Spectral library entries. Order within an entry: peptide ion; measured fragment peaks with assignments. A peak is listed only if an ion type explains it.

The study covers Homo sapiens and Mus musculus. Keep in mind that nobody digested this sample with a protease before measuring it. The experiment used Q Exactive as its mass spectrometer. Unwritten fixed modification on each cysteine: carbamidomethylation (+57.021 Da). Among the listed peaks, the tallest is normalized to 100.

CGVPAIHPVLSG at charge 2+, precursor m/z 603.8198
[890.509, 100] y9
[317.127, 90] b3
[218.059, 79] b2
[419.238, 39] internal-PAIH
[289.132, 32] a3
[615.356, 18] internal-PAIHPV
[110.071, 14] imm. H
[472.276, 12] y5
[609.331, 11] y6
[197.128, 11] internal-VP
[163.071, 10] y2
[133.043, 7] a1
[201.124, 6] internal-LS
[190.065, 5] a2
[173.128, 4] internal-LS-CO
[235.118, 4] internal-HP
[276.155, 4] y3
[310.212, 4] internal-PVL
[466.248, 3] b9++
[368.185, 3] b7++
[169.134, 3] internal-VP-CO
[282.180, 3] internal-PAI
Estimated confidence: 0.99

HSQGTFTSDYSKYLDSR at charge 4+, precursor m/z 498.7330
[262.150, 100] y2
[120.081, 94] imm. F
[1233.567, 53] y10
[653.324, 45] y5
[493.216, 42] b5-H2O
[136.075, 38] imm. Y
[1334.622, 37] y11
[110.071, 32] imm. H
[868.454, 32] y7
[511.225, 28] b5
[1031.512, 24] y8
[1146.530, 22] y9
[490.264, 20] y4
[781.421, 19] y6
[1481.686, 19] y12
[225.098, 17] b2
[377.178, 15] y3
[640.281, 15] b6-H2O
[410.177, 15] b4
[658.294, 14] b6
[216.134, 9] internal-SK
[251.102, 7] internal-YS
[1215.564, 6] y10-H2O
[304.114, 6] internal-TSD
[175.119, 5] y1
[353.156, 5] b3
[221.128, 5] internal-TF-CO
[759.337, 4] b7
[161.092, 4] internal-TS-CO
[366.129, 4] internal-SDY
[189.087, 4] internal-TS
[249.123, 4] internal-TF
[732.345, 3] y12-H2O++
[171.076, 3] internal-TS-H2O
[286.104, 3] internal-TSD-H2O
[393.152, 3] b4-NH3
[198.124, 3] internal-SK-H2O
[658.808, 3] y11-H2O++
[472.197, 2] b9-H2O++
[732.837, 2] y12-NH3++
[828.354, 2] b8-H2O
Estimated confidence: 0.99